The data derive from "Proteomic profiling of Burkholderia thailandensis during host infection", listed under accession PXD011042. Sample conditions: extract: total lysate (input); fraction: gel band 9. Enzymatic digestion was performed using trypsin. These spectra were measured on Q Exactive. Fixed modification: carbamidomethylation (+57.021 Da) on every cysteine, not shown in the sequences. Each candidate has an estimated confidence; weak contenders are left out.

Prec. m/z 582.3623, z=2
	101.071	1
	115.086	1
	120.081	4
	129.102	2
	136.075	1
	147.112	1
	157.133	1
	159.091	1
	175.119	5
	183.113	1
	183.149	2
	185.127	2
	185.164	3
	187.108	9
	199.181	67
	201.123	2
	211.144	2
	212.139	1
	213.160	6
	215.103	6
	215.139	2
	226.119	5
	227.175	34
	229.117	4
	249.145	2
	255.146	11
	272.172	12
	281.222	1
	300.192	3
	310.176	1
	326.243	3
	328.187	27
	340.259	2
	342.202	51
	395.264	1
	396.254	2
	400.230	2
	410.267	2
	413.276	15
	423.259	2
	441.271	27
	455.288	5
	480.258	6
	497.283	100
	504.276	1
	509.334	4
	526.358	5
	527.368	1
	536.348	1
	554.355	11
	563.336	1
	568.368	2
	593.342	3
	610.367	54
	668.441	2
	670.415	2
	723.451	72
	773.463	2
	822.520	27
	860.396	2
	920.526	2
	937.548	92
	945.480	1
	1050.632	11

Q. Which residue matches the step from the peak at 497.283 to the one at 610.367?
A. Delta = 113.084; match: leucine or isoleucine (L/I) (residue mass 113.084).

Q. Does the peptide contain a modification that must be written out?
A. None.

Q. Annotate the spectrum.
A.
ion	m/z
y1	175.119
y2	272.172
y3	400.230
y4	497.283
y5	610.367
y6	723.451
y7	822.520
y8	937.548
y9	1050.632
b2	227.175
b3	342.202
b4	441.271
b5	554.355
y2-17	255.146
y4-17	480.258
y5-17	593.342
y8-17	920.526
b4-18	423.259
b5-18	536.348
a2	199.181
a4	413.276
a5	526.358
int LP-28	183.149
int VL-28	185.164
int DV-28	187.108
int LD-28	201.123
int LP	211.144
int VL	213.160
int DV	215.103
int PQ	226.119
int LD	229.117
int VLL	326.243
int LDV	328.187
imm(Q)	101.071

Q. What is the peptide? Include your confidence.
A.
* ILDVLLPQPR | secure

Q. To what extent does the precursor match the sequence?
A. By calculation the m/z is 582.3610, which means an error of +2.3 ppm.

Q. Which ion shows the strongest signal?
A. At m/z 497.283 the ion is y4, which denotes the last 4 residues (PQPR), charge 1+.

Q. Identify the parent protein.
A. ATP-dependent protease ATPase subunit HslU (hslU, Q2T277, Burkholderia thailandensis), residues 131 to 140.

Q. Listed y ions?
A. y1, y2, y3, y4, y5, y6, y7, y8 and y9.